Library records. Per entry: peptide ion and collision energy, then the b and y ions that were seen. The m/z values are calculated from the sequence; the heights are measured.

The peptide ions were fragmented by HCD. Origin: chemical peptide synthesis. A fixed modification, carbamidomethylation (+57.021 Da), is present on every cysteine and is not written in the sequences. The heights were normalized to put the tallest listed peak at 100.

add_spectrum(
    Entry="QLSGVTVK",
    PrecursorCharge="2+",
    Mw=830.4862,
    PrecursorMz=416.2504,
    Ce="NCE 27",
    ms2=[(147.113, 34.0, "y1"), (242.150, 7.0, "b2"), (246.181, 13.0, "y2"), (295.679, 15.0, "y6^2"), (347.229, 38.0, "y3"), (352.221, 1.0, "y7^2"), (446.297, 11.0, "y4"), (503.319, 34.0, "y5"), (590.351, 100.0, "y6"), (685.388, 1.0, "b7"), (703.435, 8.0, "y7")]
)

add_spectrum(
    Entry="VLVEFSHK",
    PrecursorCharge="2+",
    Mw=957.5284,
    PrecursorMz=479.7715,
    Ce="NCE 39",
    ms2=[(147.113, 14.0, "y1"), (213.160, 100.0, "b2"), (284.172, 91.0, "y2"), (312.228, 3.0, "b3"), (371.204, 56.0, "y3"), (373.695, 4.0, "y6^2"), (518.272, 54.0, "y4"), (647.315, 55.0, "y5"), (746.383, 75.0, "y6"), (859.467, 17.0, "y7")]
)

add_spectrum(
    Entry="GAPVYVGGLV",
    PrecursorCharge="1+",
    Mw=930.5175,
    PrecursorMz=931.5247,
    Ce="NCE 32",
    ms2=[(226.119, 49.2, "b3"), (231.170, 6.2, "y2"), (288.192, 4.6, "y3"), (325.187, 67.7, "b4"), (345.213, 12.3, "y4"), (444.282, 18.5, "y5"), (488.250, 100.0, "b5"), (587.319, 58.4, "b6"), (607.345, 21.5, "y6"), (644.340, 16.9, "b7"), (701.362, 21.5, "b8"), (803.466, 41.5, "y8"), (814.446, 21.5, "b9")]
)

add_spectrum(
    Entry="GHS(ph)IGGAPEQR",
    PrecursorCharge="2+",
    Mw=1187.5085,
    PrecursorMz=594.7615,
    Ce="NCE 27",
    ms2=[(175.119, 7.0, "y1"), (195.088, 77.0, "b2"), (303.178, 19.0, "y2"), (362.086, 21.0, "b3"), (475.170, 6.0, "b4"), (529.273, 43.0, "y4"), (532.192, 11.0, "b5"), (566.251, 10.0, "y10^2"), (589.213, 5.0, "b6"), (600.310, 10.0, "y5"), (657.331, 22.0, "y6"), (660.250, 23.0, "b7"), (714.353, 100.0, "y7"), (827.437, 57.0, "y8"), (886.345, 6.0, "b9"), (994.435, 56.0, "y9"), (1014.404, 3.0, "b10")]
)

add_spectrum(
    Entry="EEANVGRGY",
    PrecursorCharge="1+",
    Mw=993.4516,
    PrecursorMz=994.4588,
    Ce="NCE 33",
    ms2=[(239.103, 4.0, "y2"), (259.092, 13.0, "b2"), (330.130, 9.0, "b3"), (395.204, 6.0, "y3"), (444.173, 41.0, "b4"), (452.225, 16.0, "y4"), (543.241, 28.0, "b5"), (551.294, 15.0, "y5"), (665.337, 9.0, "y6"), (736.374, 100.0, "y7"), (756.363, 51.0, "b7"), (813.385, 17.0, "b8"), (865.416, 53.0, "y8")]
)